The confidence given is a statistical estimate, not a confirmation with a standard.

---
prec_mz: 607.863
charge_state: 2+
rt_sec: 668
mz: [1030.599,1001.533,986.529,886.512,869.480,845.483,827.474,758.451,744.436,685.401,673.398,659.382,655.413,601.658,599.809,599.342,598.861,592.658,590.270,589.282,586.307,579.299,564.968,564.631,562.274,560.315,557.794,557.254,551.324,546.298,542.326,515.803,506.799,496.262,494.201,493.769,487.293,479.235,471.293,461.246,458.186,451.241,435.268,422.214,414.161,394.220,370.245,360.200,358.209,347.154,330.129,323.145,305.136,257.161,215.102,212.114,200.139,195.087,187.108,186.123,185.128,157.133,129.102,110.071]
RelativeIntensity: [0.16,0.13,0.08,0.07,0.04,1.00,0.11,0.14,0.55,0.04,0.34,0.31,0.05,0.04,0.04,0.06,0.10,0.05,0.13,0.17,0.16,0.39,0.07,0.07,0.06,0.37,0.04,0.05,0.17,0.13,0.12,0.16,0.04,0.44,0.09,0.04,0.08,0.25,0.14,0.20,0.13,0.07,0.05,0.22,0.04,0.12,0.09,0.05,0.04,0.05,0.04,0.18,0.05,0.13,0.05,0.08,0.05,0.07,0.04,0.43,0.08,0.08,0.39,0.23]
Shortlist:
- LAGKTAIVTGAGR (confidence 0.99)
Modifications: none; Molecular formula: C52H95N17O16; Share of listed intensity explained: 48%; Bonds covered: 9 of 12; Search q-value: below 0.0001; From protein: 3-oxoacyl-[acyl-carrier-protein] reductase (Amuc_0994, B2UQT7); Residues: 4-16; Species: Akkermansia muciniphila; Neutral mass: 1213.711 Da; Order not fixed by the main ion series: G10-R13
Peaks accounted for: y9 (845.483), y8 (744.436), internal GK (186.123), y6 (560.315), y7 (673.398), y5 (461.246), y12(2+) (551.324), y11(2+) (515.803), y11 (1030.599), b5 (471.293), internal AGK (257.161), b6 (542.326), y9-18 (827.474), precursor-18(2+) (598.861), b4 (370.245), a2 (157.133), y10(2+) (487.293), b2 (185.128), y4 (360.200), b7 (655.413), internal AGKT (358.209), y11-18(2+) (506.799)

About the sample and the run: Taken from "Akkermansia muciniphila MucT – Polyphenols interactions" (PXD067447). In terms of species, the sample is from Akkermansia muciniphila ATCC BAA-835. The sample: strain: MucT (ATCC BAA-835); material: cells; medium: basal medium; treatment: vehicle control; time: 21 h. The peptides result from digestion with trypsin. The instrument was Orbitrap Exploris 480, and the fragmentation method was HCD.